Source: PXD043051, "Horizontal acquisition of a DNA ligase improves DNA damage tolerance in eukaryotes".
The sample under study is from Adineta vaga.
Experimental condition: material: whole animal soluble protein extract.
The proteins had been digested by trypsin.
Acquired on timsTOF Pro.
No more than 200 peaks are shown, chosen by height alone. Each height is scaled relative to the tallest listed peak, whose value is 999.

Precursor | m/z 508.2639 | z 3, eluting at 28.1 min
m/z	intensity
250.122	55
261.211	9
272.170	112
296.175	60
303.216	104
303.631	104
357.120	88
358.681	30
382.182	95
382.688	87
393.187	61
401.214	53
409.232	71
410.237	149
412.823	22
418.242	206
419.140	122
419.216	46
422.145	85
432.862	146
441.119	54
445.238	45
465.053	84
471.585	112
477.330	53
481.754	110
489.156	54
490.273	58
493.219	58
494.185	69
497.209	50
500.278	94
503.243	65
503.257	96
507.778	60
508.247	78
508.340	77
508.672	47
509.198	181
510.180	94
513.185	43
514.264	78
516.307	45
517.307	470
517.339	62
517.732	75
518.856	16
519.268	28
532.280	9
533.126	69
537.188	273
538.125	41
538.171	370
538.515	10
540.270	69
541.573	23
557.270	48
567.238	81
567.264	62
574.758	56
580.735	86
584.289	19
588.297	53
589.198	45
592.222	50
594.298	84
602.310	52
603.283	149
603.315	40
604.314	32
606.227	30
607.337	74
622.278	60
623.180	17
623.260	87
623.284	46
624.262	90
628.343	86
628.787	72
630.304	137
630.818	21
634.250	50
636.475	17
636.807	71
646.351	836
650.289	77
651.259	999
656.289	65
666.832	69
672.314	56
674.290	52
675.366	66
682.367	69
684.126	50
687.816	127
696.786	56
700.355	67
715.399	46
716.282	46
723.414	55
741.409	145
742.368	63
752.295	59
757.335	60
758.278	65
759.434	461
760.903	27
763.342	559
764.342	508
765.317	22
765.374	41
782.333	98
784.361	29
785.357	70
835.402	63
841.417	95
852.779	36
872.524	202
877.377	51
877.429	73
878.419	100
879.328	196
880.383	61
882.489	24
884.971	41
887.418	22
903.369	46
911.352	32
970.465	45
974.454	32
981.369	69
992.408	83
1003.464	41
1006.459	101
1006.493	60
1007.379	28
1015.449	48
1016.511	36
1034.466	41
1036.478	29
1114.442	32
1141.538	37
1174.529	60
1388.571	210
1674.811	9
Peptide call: [Gln->pyro-Glu]-QC[Carbamidomethyl]EHLLIEVDKR - high, 99%
Explained intensity: 31%; Backbone bonds with an ion: 7 of 11; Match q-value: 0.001; Observed mass: 1521.770 Da; Residues whose order the peaks leave open: Q1-H4, K11-R12
Fragment matches:
  303.216 y2
  418.242 y3
  517.307 y4
  646.351 y5
  759.434 y6
  872.524 y7
  538.171 b4
  651.259 b5
  877.429 b7
  1006.459 b8
  401.214 y3-NH3
  500.278 y4-NH3
  628.343 y5-H2O
  510.180 a4
  623.260 a5